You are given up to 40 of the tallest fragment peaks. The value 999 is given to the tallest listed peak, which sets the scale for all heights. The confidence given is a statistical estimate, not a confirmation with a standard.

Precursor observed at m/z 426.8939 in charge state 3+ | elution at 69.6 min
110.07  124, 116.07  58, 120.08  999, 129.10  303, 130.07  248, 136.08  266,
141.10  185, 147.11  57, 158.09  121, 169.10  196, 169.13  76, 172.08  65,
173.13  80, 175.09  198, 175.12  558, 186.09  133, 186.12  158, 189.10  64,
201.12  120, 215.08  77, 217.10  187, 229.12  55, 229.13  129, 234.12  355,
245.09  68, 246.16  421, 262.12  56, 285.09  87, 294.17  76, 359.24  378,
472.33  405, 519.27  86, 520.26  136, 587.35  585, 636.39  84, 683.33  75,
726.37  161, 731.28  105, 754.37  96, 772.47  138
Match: NFGGMK(cam)DLIAR (highly likely, 90%)
Modified residues: carbamidomethylation on K6; Calculated monoisotopic mass: 1277.6550 Da; Cleavages seen: 7 of 10; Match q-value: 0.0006; Protein: Cytochrome P450 2F2 (Cyp2f2, P33267); Organism: Mus musculus; Order taken from the database: N1-F2, G3-M5
Annotation:
120.08  immonium F
587.35  y5
175.12  y1
246.16  y2
472.33  y4
359.24  y3
234.12  a2
772.47  y6
229.13  y2-NH3
158.09  y1-NH3
201.12  internal DL-CO
245.09  b2-NH3
262.12  b2
229.12  internal DL

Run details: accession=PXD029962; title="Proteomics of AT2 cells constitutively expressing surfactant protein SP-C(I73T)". The sample under study is from Mus musculus. The sample: strain: C57BL/6J; material: isolated lung alveolar type 2 cells; genotype: wild type (WT/CreERT). Enzyme used for proteolysis: trypsin. Spectra were recorded on Q Exactive HF using HCD fragmentation.